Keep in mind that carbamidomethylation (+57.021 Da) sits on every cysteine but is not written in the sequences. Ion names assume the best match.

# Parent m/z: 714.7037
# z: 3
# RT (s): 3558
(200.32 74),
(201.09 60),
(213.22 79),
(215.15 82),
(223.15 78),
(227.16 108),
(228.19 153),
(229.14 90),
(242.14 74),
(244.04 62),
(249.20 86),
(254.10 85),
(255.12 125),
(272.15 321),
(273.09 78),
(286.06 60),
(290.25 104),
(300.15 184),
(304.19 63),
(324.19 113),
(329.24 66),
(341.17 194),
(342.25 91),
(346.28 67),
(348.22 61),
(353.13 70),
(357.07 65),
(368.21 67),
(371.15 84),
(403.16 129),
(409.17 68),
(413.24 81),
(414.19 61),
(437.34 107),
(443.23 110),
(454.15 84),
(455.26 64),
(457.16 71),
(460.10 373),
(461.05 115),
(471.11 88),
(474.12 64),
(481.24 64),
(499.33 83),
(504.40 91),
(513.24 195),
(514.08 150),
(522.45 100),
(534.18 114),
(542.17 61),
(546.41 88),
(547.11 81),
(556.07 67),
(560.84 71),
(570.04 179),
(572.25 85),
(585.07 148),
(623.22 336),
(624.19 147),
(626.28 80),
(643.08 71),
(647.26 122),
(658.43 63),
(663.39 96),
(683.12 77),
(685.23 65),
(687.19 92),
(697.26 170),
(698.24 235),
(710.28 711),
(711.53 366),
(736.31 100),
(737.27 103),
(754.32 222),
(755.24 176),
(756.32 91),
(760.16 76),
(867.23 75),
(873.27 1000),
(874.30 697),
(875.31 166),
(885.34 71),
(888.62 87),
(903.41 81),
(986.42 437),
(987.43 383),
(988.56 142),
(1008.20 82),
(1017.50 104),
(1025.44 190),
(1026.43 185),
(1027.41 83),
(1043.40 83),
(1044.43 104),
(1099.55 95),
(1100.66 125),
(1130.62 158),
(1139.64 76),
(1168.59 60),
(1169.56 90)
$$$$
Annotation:
* 341.17 = b3
* 403.16 = y3
* 454.15 = b4
* 460.10 = y4
* 461.05 = y4 iso1
* 513.24 = b11-H2O²⁺
* 522.45 = b11²⁺
* 623.22 = y5
* 624.19 = y5 iso1
* 626.28 = b6
* 710.28 = y6
* 736.31 = b8-H2O
* 737.27 = b8-NH3
* 754.32 = b8
* 873.27 = y7
* 874.30 = y7 iso1
* 885.34 = b9
* 986.42 = y8
* 1025.44 = b11-H2O
* 1043.40 = b11
* 1099.55 = y9
Putative peptide: QVLIGDGAMGTLLYSYGIDR
Probability: 0.99
Modifications: none
Chemical formula: C95H152N24O30S
Monoisotopic mass: 2141.0827 Da
Precursor error: +3.1 ppm
Backbone bonds with an ion: 12 of 19
Protein: Bifunctional homocysteine S-methyltransferase/5,10-methylenetetrahydrofolate reductase (yitJ, O06745)
Position in protein: 10-29
Species: Bacillus subtilis
Precursor neutral mass: 2141.089 Da
Order taken from the database: Q1-L3, G5-D6, G7-A8, G10-T11, I18-R20

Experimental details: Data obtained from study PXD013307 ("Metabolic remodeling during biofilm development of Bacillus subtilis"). The sample derives from Bacillus subtilis subsp. subtilis NCIB 3610 = ATCC 6051 = DSM 10. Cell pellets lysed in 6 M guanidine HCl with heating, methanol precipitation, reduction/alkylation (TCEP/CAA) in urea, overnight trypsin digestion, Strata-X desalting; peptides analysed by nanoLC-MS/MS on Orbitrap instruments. Sample conditions: strain: NCIB 3610; material: pellicle biofilm cells; time: 32 h. The peptides result from digestion with trypsin. Acquired with HCD fragmentation. Expect fragment mass errors of up to 0.5 m/z.